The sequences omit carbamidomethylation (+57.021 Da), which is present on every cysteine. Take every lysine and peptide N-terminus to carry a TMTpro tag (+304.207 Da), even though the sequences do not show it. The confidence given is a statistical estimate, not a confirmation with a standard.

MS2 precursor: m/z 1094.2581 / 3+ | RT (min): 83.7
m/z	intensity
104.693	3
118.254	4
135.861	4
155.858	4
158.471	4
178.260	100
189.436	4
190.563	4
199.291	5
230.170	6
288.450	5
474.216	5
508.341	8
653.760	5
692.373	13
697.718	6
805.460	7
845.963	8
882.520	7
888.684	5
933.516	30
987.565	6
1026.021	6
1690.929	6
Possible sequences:
1. NICIQPSTLASTPPVDESLALSSSGK: low, 60%
Precursor neutral mass: 3279.752 Da
Matched peaks: 508.341 (y2), 692.373 (b3), 805.460 (b4), 845.963 (y14^2+), 882.520 (y6), 933.516 (b5), 1690.929 (y14)

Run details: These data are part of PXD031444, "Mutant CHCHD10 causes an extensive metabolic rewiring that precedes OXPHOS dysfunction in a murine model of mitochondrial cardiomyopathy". Organism: Mus musculus. Digestion of the proteins employed trypsin. The instrument was Orbitrap Fusion Lumos, and the fragmentation method was HCD.